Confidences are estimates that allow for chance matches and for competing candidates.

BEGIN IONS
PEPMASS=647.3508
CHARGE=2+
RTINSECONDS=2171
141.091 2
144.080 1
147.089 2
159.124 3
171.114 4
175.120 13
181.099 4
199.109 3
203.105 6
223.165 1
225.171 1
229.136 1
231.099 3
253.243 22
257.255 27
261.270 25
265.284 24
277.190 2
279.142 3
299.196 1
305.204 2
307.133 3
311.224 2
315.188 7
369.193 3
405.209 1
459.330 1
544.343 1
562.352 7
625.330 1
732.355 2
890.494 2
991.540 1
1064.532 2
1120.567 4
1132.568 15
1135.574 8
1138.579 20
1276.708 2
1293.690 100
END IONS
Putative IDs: {"[Acetyl]-SK[TMTpro]PTETER": 0.90}
Mods: acetylation on the N-terminus and a TMTpro tag on K2 | Calculated monoisotopic mass: 1292.6897 Da | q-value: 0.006 | Observed mass: 1292.687 Da | Residues whose order the peaks leave open: S1-K2, P3-E5, T6-E7
Explained peaks:
175.12  y1
405.21  y3
544.34  b2-H2O
562.35  b2
732.36  y6
1293.69  precursor

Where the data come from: Origin (species): Cricetulus griseus. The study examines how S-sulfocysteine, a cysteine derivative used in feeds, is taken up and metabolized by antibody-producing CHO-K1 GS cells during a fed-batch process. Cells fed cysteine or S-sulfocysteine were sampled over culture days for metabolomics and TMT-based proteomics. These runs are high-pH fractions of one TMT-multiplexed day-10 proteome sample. Sample conditions: run type: fraction series; strain: CHO-K1 GS; material: cells; extract: tryptic peptides, high pH reversed-phase fraction; fraction: fraction 1. Proteins were subjected to digestion with trypsin. Data acquired on timsTOF Pro.